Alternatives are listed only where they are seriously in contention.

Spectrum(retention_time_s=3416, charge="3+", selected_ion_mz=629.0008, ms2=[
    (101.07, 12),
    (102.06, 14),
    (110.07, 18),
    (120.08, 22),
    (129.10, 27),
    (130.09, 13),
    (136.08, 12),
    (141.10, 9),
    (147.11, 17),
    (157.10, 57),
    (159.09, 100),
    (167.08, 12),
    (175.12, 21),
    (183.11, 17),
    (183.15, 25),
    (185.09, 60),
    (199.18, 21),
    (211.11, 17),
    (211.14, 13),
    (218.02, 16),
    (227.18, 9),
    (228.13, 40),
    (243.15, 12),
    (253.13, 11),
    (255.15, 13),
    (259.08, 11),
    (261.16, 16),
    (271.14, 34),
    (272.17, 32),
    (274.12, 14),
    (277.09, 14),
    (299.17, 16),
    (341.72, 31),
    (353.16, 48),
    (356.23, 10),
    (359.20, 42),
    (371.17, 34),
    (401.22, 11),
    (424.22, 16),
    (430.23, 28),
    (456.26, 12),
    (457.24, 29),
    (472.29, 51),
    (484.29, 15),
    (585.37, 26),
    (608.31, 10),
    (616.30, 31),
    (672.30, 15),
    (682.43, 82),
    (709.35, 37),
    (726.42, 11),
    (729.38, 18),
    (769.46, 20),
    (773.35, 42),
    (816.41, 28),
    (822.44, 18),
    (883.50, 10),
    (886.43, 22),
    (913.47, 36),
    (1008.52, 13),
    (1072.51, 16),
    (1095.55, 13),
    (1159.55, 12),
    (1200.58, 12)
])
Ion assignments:
ion	m/z
y6	682.43
y4	472.29
y3	359.20
y4-NH3^2+	228.13
y2	272.17
y6^2+	341.72
y5	585.37
y1	175.12
y7	769.46
b3	484.29
imm E	102.06
y2-NH3	255.15
imm Q	101.07
b5	726.42
b2	356.23
y8	883.50
Leading candidate: LK[+114.0429]QLEM[+15.9949]ENSPLLSPR - 0.99
Modifications: a diglycine remnant of ubiquitin on K2 and oxidation on M6
Chemical formula: C80H137N23O27S
Intensity explained: 28%
Bond coverage: 11 of 14
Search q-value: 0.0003
Species: Homo sapiens
Precursor neutral mass: 1883.981 Da
Order not shown by the fragments: L1-K2, L4-E5, M6-E7

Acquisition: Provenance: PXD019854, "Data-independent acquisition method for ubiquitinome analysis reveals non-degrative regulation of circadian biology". Origin (species): Homo sapiens. The peptides result from digestion with trypsin. Fragment spectra were generated by HCD and measured on Q Exactive.